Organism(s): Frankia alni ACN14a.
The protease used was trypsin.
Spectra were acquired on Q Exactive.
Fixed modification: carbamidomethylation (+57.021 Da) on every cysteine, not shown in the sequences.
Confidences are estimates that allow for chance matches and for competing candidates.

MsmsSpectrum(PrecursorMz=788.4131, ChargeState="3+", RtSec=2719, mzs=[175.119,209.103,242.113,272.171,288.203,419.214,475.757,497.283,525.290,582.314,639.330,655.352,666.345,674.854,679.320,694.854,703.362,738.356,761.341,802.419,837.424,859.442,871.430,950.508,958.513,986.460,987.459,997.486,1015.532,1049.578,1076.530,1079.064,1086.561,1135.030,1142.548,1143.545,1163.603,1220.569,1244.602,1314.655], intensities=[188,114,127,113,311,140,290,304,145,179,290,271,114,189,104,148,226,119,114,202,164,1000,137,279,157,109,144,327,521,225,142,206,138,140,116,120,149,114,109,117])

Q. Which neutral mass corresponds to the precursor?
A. Computed: 2362.217 Da. Method: (m/z − 1.00728) × 3.

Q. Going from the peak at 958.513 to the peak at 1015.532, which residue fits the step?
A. Observed difference: 57.019. Matching residue: glycine (G). Residue mass: 57.021.

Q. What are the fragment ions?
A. y9 (859.442); y11 (1015.532); y5 (497.283); b11++ (639.330); b8++ (475.757); b8 (950.508); y7 (655.352); b13++ (703.362); b9 (1049.578); y8 (802.419); b12++ (674.854); y1 (175.119); b10++ (582.314); b7 (837.424); y10 (958.513); b10 (1163.603); b13-NH3++ (694.854); b9++ (525.290); b7++ (419.214); y12 (1086.561); b6 (738.356); y14 (1314.655); b12-NH3++ (666.345); y2 (272.171)

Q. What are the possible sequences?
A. HTDRLDVLVNNAGVGFGTPGAPR
Match confidence: 99%